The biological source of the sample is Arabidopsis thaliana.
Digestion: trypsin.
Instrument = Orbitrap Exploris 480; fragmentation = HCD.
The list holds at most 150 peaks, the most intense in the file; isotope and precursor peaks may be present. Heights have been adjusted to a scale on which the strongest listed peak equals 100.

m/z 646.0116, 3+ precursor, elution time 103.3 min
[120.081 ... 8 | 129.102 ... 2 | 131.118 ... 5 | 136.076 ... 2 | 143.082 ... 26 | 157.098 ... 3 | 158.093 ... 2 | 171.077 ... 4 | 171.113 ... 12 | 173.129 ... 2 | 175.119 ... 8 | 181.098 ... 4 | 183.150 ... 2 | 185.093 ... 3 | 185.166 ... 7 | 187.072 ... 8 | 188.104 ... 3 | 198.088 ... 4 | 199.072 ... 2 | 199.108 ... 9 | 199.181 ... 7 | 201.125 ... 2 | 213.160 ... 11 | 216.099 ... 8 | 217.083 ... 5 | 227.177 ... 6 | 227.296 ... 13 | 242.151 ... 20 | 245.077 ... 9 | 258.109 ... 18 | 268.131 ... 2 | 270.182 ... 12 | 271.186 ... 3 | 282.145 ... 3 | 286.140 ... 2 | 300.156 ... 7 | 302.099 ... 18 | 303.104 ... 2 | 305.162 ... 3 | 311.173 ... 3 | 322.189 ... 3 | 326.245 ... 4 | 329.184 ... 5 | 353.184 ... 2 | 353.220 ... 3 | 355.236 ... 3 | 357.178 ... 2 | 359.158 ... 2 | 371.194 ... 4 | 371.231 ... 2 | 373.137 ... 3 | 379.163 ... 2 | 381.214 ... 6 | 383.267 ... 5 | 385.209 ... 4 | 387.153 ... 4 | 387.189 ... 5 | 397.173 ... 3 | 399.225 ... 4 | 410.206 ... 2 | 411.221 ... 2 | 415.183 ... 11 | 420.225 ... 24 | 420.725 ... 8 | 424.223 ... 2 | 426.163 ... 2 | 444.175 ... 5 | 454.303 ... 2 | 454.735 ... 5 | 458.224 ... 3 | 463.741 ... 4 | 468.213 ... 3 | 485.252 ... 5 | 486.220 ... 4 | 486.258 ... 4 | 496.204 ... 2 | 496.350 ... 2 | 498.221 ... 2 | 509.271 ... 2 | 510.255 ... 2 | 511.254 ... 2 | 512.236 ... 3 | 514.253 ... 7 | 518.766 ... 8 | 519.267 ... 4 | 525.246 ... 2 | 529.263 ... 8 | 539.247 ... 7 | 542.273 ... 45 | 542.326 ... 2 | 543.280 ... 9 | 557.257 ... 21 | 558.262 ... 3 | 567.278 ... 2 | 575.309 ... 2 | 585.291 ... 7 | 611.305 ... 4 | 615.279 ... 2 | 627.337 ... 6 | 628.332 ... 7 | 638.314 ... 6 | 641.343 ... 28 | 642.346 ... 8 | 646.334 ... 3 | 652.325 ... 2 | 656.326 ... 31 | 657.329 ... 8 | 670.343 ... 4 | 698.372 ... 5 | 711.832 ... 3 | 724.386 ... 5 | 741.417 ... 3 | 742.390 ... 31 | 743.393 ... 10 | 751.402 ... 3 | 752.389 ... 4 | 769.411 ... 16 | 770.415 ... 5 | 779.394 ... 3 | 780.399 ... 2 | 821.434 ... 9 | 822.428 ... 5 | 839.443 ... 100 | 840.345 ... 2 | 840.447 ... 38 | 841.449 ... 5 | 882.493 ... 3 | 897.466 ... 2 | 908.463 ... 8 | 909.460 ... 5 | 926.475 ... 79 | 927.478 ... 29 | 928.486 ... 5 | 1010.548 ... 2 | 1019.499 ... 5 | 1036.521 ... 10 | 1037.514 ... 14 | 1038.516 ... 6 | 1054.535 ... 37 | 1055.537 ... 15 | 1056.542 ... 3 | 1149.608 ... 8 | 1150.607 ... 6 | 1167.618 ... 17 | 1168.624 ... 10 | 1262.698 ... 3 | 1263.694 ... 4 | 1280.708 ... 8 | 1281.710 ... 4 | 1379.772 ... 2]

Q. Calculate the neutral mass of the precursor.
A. 1935.013 Da [(m/z − 1.00728) × 3].

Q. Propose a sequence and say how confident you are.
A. AADQ[Deamidated]GLVILQSPTVGYFR, 99%

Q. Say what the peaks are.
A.
| m/z | ion |
|---|---|
| 839.443 | y7 |
| 926.475 | y8 |
| 542.273 | y4 |
| 840.447 | y7+i |
| 1054.535 | y9 |
| 742.390 | y6 |
| 656.326 | b7 |
| 927.478 | y8+i |
| 641.343 | y5 |
| 143.082 | b2 |
| 420.225 | y7(2+) |
| 557.257 | b6 |
| 242.151 | LQ internal |
| 258.109 | b3 |
| 302.099 | DQ[Deamidated]G internal |
| 1167.618 | y10 |
| 769.411 | b8 |
| 1055.537 | y9+i |
| 1037.514 | y9-NH3 |
| 171.113 | GL internal |
| 270.182 | GLV internal |
| 213.160 | LV internal |
| 415.183 | DQ[Deamidated]GL internal |
| 743.393 | y6+i |
| 1036.521 | y9-H2O |
| 1168.624 | y10+i |
| 245.077 | DQ[Deamidated] internal |
| 543.280 | y4+i |
| 199.108 | PT internal |
| 821.434 | y7-H2O |
| 1149.608 | y10-H2O |
| 120.081 | Imm-F |
| 187.072 | AD internal |
| 642.346 | y5+i |
| 908.463 | y8-H2O |
| 1280.708 | y11 |
| 657.329 | b7+i |
| 518.766 | y9-H2O(2+) |
| 420.725 | y7(2+)+i |
| 529.263 | a6 |
| 175.119 | y1 |
| 216.099 | QS internal |
| 199.181 | IL-CO internal |
| 539.247 | b6-H2O |
| 300.156 | Q[Deamidated]GL internal |
| 628.332 | a7 |
| 185.166 | LV-CO internal |
| 638.314 | b7-H2O |
| 227.177 | IL internal |
| 1150.607 | y10-H2O+i |
| 1038.516 | y9-NH3+i |
| 841.449 | y7+2i |
| 329.184 | LQS internal |
| 454.735 | y8-H2O(2+) |
| 485.252 | y3 |
| 444.175 | b5 |
| 770.415 | b8+i |
| 909.460 | y8-H2O+i |
| 217.083 | DQ[Deamidated]-CO internal |
| 724.386 | y6-H2O |
| 928.486 | y8+2i |
| 383.267 | GLVI internal |
| 1281.710 | y11+i |
| 519.267 | y9-H2O(2+)+i |
| 1263.694 | y11-H2O+i |
| 181.098 | PT-H2O internal |
| 752.389 | b8-NH3 |
| 198.088 | QS-H2O internal |
| 399.225 | Q[Deamidated]GLV internal |
| 385.209 | SPTV internal |
| 326.245 | LVI internal |
| 463.741 | y8(2+) |
| 387.153 | b4 |
| 882.493 | b9 |
| 157.098 | VG internal |
| 741.417 | a8 |
| 558.262 | b6+i |
| 751.402 | b8-H2O |
| 373.137 | ADQ[Deamidated]G internal |
| 305.162 | y2-NH3 |
| 322.189 | y2 |
| 355.236 | ILQ internal |
| 1056.542 | y9+2i |
| 271.186 | GLV internal+i |
| 185.093 | SP internal |
| 1262.698 | y11-H2O |
| 188.104 | QS-CO internal |
| 311.173 | LQS-H2O internal |
| 136.076 | Imm-Y |
| 1379.772 | y12 |
| 525.246 | y4-NH3 |
| 268.131 | SPT-H2O internal |
| 411.221 | y7-H2O(2+) |
| 454.303 | VILQ internal |
| 286.140 | SPT internal |
| 426.163 | b5-H2O |
| 173.129 | TV-CO internal |
| 129.102 | VG-CO internal |
| 1010.548 | b10 |
| 158.093 | y1-NH3 |
| 303.104 | DQ[Deamidated]G internal+i |
| 575.309 | y10-H2O(2+) |
| 201.125 | TV internal |
| 359.158 | a4 |

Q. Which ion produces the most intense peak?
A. At m/z 839.443 the ion is y7, which denotes the last 7 residues (PTVGYFR), charge 1+.

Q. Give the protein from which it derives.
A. Is a member of the PF|00364 Biotin-requiring enzymes family (BLP1, Q8VZ68), residues 180 to 197 (not unique: other genes encoding it, 1).

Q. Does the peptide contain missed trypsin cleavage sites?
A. No site was missed.